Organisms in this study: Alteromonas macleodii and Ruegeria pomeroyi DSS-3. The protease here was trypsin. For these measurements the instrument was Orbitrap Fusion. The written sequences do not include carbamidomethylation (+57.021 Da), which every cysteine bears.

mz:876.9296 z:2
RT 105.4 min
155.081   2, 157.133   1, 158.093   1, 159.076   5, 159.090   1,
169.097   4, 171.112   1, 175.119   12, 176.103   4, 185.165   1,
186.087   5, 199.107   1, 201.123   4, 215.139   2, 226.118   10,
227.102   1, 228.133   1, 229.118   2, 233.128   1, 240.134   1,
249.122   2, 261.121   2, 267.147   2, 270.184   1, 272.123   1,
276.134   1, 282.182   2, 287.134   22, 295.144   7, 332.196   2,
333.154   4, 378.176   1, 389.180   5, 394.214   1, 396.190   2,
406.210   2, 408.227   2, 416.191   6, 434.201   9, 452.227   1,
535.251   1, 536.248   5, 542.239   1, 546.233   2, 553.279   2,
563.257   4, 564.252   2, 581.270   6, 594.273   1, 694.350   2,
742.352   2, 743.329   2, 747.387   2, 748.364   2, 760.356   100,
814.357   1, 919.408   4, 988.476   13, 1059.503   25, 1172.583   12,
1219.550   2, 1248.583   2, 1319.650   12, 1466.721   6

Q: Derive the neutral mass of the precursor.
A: By the relation M = (m/z − 1.00728) × 2, M is 1751.845 Da.

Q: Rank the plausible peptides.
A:
1) TGQFFIAIDPGATSGDR - confident

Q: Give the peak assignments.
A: y8 = 760.36, y11 = 1059.50, b3 = 287.13, y10 = 988.48, y12 = 1172.58, y1 = 175.12, b13 = 1319.65, int PGA = 226.12, b4 = 434.20, int FF = 295.14, b4-H2O = 416.19, y14 = 1466.72, b5 = 581.27, int GQ = 186.09, b2 = 159.08, int ID-CO = 201.12, b5-H2O = 563.26, int GQF = 333.15, int FFI = 408.23, b7-H2O = 747.39, b5-NH3 = 564.25, a5 = 553.28, int FF-CO = 267.15, y8-H2O = 742.35, y8-NH3 = 743.33, int ID = 229.12, a4 = 406.21, b7-NH3 = 748.36, int PG = 155.08, int FIA = 332.20, b6 = 694.35, y1-NH3 = 158.09, y5 = 535.25, int QF = 276.13

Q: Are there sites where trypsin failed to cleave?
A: Count: 0.

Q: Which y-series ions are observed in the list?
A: y1, y5, y8, y10, y11, y12 and y14.

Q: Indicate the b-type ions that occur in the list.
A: b2, b3, b4, b5, b6 and b13.